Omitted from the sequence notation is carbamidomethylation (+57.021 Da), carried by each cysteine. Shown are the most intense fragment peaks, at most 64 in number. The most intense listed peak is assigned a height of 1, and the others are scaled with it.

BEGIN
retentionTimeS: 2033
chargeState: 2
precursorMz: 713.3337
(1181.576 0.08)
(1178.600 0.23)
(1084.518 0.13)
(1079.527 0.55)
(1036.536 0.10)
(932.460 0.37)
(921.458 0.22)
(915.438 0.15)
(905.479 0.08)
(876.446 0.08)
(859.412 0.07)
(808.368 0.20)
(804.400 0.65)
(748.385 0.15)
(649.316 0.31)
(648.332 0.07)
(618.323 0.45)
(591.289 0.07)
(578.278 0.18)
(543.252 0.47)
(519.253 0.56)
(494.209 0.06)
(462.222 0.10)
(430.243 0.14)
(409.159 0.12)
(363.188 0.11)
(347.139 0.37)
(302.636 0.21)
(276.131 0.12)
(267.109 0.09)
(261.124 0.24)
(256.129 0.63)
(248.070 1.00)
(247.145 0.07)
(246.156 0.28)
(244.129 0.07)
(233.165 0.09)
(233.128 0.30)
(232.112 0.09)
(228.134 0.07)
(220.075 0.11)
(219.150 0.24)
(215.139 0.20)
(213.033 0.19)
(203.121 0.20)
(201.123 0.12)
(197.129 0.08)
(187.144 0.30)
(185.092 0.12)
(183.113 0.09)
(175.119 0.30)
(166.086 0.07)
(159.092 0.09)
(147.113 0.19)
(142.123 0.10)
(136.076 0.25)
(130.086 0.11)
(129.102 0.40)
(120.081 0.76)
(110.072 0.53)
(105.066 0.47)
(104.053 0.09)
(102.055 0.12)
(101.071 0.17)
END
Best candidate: SCVFQWVGSEAR 99%
Molecular formula: C62H92N18O19S; Intensity explained: 45%; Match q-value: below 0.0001
Annotation:
y1: 175.119
y2: 246.156
y5: 519.253
y6: 618.323
y7: 804.400
y8: 932.460
y9: 1079.527
y10: 1178.600
b2: 248.070
b3: 347.139
b4: 494.209
y8-17: 915.438
a2: 220.075
int(VF-28): 219.150
int(VGS): 244.129
int(VF): 247.145
imm(Q): 101.071
imm(E): 102.055
imm(F): 120.081
imm(W): 159.092

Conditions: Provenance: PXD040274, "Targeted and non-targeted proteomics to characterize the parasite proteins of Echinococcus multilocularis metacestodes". The sample was obtained from Echinococcus multilocularis. Experimental condition: material: metacestode vesicle tissue; method: nanoLC C18, Q Exactive, data-dependent label-free. The digesting enzyme was trypsin. Fragmentation type: HCD.